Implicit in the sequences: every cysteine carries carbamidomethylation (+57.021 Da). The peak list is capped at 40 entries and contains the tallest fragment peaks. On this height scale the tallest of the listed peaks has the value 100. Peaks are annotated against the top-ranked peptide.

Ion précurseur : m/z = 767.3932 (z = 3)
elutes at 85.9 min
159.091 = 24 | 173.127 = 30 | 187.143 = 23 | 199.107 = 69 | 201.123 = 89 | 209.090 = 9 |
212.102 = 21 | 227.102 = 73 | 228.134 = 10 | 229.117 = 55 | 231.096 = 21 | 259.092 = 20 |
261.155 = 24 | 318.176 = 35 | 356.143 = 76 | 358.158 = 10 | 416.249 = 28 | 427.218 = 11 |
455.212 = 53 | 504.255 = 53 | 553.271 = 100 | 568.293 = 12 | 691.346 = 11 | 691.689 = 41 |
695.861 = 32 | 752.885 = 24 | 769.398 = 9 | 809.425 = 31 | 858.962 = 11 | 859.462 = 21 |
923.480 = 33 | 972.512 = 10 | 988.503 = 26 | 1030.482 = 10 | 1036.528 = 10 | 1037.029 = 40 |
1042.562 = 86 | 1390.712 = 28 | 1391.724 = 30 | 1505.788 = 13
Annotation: 201.123 (a2), 1042.562 (y9), 356.143 (internal-PEE), 227.102 (internal-PE), 199.107 (internal-PE-CO), 229.117 (b2), 455.212 (b4), 504.255 (y4), 318.176 (y3), 923.480 (y16 2+), 695.861 (y12 2+), 809.425 (y14 2+), 1391.724 (y12 iso1), 1390.712 (y12), 261.155 (y2), 752.885 (y13 2+), 159.091 (imm W), 212.102 (internal-NP), 231.096 (internal-EE-CO), 859.462 (y15 2+ iso1), 259.092 (internal-EE), 568.293 (internal-PEEVI), 427.218 (a4), 858.962 (y15 2+), 358.158 (internal-EEV), 228.134 (internal-IN), 1036.528 (y18 2+), 209.090 (internal-PE-H2O)
Ranked matches:
1. IDPEEVINPNHPNLTIWGNK: 99%
Chemical formula: C103H158N28O32
Precursor mass error: -0.8 ppm
Bonds covered: 10 of 19
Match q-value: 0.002
Order not fixed by the main ion series: I1-D2, P3-E4, P9-H11, P12-I16, N19-K20

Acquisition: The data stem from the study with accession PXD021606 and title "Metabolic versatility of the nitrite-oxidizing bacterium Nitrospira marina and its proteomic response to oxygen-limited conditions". Sample from Nitrospira marina Nb-295. Experimental condition: strain: Nb-295; material: cells. Protease used: trypsin. Measurements were performed with Q Exactive as the instrument.